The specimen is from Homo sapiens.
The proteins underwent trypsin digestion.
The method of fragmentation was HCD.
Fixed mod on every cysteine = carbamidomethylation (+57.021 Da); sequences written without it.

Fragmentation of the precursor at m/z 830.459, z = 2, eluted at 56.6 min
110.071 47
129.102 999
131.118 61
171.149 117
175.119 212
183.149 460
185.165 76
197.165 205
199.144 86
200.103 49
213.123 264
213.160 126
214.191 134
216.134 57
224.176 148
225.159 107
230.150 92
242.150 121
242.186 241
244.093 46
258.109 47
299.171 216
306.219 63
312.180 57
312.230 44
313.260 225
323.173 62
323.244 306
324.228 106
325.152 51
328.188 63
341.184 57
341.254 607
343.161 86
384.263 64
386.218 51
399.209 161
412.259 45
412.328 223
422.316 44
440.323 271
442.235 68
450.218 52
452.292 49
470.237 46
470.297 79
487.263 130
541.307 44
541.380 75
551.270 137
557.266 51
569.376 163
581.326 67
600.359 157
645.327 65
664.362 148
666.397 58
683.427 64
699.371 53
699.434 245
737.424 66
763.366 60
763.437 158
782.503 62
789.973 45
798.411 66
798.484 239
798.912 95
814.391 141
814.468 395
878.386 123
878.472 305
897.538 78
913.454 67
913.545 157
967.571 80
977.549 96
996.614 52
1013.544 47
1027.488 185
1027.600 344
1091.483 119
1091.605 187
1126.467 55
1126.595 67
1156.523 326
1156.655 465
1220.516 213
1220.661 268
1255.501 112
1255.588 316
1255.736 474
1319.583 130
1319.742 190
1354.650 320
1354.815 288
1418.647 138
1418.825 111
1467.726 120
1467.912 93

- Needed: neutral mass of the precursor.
  Using (m/z − 1.00728) × 2, the mass is 1658.903 Da.

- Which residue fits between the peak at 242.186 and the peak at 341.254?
  With a residue mass of 99.068, valine (V) matches the gap of 99.068.

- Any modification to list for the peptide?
  Yes, this peptide has oxidation on M13.

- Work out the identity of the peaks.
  {"175.119": "y1 +R", "450.218": "y3 +QM[Oxidation]", "242.186": "b2 +KL", "341.254": "b3 +V", "440.323": "b4 +V", "386.218": "y3-CH4SO", "487.263": "y4-CH4SO", "224.176": "b2-H2O", "225.159": "b2-NH3", "323.244": "b3-H2O", "324.228": "b3-NH3", "422.316": "b4-H2O", "214.191": "a2", "313.260": "a3", "412.328": "a4"}

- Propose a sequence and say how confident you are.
  KLVVENVDVLTQM[Oxidation]R, probability 0.99

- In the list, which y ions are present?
  y1 and y3.

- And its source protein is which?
  Nck-associated protein 1 (NCKAP1, Q9Y2A7), residues 868 to 881.

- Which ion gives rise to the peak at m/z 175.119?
  m/z 175.119 is y1: the last residue (R), charge 1+.